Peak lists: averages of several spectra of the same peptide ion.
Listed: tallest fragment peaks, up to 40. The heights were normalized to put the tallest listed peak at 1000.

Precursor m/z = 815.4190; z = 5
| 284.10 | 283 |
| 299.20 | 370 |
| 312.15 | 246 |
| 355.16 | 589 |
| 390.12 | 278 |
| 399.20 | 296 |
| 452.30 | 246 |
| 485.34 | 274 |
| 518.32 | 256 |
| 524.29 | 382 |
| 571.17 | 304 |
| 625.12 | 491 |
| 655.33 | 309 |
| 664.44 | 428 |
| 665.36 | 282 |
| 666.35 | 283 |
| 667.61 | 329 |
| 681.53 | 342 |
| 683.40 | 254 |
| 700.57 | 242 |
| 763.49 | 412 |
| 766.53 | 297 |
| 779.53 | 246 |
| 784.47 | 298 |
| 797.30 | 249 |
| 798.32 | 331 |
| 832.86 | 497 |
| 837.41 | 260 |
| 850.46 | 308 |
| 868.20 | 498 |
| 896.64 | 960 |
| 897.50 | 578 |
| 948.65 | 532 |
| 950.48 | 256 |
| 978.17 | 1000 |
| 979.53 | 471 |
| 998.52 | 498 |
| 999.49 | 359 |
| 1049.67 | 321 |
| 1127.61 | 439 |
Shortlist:
1. ISEETHHALTELSTNAGYPITETLSGSGDLGQVL(+6)VDAIK (about even)
Explained peaks: {"312.15": "b3-H2O", "625.12": "b11²⁺", "664.44": "y6", "681.53": "b12²⁺", "763.49": "y7", "766.53": "b14-H2O²⁺", "832.86": "b23³⁺ or b15²⁺", "868.20": "b16²⁺", "896.64": "b17²⁺", "948.65": "y9", "978.17": "b18²⁺"}

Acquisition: Sample origin: Escherichia coli. These are HCD spectra. Low-resolution MS/MS; allow 0.5 m/z on fragment masses.